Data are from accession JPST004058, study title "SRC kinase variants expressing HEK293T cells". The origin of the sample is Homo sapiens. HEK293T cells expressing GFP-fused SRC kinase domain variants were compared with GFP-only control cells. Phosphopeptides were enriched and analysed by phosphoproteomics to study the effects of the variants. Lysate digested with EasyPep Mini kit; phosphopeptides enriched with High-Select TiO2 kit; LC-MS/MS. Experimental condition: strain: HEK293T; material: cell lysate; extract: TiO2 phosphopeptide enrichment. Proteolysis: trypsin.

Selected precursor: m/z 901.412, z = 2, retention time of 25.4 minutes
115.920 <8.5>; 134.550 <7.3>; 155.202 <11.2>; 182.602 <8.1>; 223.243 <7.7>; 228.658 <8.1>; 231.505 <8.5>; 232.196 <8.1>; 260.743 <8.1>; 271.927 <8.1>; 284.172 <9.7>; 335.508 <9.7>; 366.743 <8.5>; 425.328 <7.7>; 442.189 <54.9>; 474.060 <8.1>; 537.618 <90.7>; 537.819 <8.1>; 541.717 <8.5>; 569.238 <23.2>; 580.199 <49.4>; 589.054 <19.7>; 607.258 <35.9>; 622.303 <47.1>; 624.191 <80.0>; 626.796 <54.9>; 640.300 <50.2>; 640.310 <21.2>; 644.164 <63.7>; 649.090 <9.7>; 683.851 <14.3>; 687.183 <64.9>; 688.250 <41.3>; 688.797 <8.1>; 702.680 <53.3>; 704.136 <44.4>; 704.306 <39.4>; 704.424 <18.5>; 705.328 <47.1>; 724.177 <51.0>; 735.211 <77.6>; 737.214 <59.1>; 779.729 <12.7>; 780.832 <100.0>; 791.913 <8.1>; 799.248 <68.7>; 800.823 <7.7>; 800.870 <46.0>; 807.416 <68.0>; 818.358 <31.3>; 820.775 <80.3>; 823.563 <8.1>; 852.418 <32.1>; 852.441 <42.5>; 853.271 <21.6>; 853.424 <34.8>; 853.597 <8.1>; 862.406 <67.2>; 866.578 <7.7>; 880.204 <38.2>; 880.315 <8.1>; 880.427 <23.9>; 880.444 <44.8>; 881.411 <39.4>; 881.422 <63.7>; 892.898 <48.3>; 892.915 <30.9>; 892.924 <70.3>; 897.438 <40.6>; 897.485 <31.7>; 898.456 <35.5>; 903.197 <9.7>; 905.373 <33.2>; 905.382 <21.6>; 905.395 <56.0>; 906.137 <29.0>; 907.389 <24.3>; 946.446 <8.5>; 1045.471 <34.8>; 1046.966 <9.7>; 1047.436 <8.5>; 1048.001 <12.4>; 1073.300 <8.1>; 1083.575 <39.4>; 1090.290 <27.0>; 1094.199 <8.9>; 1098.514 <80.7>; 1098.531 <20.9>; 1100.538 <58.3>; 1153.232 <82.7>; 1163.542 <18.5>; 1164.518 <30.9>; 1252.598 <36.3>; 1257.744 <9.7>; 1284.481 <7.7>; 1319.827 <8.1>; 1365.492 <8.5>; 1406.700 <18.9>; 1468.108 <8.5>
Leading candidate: NSPNNISGISNPPGT[Phospho]PR - 0.90
Modified residues: phosphorylation on T15 | Calculated mass: 1800.8156 Da | Matched intensity: 16% | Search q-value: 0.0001 | Protein's organism: Homo sapiens | Precursor neutral mass: 1800.809 Da | Stretches of unproven order: N1-S2, P3-I6, S7-I9, P13-R17
Assignments: y5 (607.258); b6 (640.300); y6 (704.306); y15²⁺ (800.870); y8-H3PO4 (807.416); y7 (818.358); parent-H3PO4²⁺ (852.418); parent-NH3²⁺ (892.898); b9 (897.438); y8 (905.382); b11 (1098.514)